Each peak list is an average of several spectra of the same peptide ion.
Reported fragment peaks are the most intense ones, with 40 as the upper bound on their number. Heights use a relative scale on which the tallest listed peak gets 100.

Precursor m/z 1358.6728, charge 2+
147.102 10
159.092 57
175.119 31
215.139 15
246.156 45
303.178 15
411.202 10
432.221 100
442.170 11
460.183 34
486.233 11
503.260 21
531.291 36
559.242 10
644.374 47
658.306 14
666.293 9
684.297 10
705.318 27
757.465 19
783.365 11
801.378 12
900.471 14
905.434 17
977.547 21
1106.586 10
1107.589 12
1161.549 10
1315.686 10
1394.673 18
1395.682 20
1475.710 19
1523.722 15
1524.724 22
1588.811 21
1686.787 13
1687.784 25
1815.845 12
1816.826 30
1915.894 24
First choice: SEIDNVKK(mal)QISNLQQSISDAEQR
Conf.: toss-up, 60%
Runners-up: SEIDNVK(mal)KQISNLQQSISDAEQR (toss-up, 40%)
The doubt is over which residue is modified.
Peak labels (best match):
175.119	y1
303.178	y2
432.221	y3
486.233	y4-NH3
503.260	y4
559.242	b5
658.306	b6
705.318	y6
801.378	y7-NH3
905.434	y8
1161.549	y10
1475.710	y13
1588.811	y14

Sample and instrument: The sample analysed here came from Escherichia coli. Fragmentation mode: HCD.